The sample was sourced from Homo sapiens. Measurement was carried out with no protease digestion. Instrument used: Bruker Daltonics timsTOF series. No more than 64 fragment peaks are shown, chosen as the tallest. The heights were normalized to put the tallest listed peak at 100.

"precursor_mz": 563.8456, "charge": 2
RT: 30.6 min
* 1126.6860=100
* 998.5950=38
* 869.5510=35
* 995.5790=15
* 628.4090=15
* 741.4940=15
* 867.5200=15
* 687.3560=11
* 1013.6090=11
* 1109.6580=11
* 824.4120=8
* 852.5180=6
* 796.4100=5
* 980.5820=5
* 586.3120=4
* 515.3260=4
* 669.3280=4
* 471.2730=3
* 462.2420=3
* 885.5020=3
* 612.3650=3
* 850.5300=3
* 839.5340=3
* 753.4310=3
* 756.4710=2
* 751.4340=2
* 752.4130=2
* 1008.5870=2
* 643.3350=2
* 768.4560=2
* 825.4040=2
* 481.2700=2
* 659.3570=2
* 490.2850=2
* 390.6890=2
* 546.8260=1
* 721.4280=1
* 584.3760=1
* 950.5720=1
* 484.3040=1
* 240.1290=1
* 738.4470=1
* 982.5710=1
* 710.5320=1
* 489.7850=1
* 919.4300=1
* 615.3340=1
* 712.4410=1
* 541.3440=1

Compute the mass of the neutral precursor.
Mass (neutral) 1125.677 Da, computed as (m/z − 1.00728) × 2.

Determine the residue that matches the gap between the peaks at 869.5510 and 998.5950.
A gap of 129.0440 fits glutamate (E), residue mass 129.0426.

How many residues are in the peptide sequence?
Peptide length = 9 residues.

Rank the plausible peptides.
KEQLLRVQL
Posterior probability: 99%
Not ruled out: none

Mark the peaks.
y4 (515.33), y5 (628.41), y6 (741.49), y7 (869.55), y8 (998.60), b5 (612.37), b6 (768.46), b7 (867.52), b8 (995.58), y7-NH3 (852.52), y8-H2O (980.58), b2-H2O (240.13), b4-H2O (481.27), b6-NH3 (751.43), b8-NH3 2+ (489.79), a5 (584.38), a7 (839.53), precursor (1126.69)

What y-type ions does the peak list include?
y4, y5, y6, y7 and y8.

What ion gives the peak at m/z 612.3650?
The peak at m/z 612.3650 comes from b5, that is, the first 5 residues (KEQLL), charge 1+.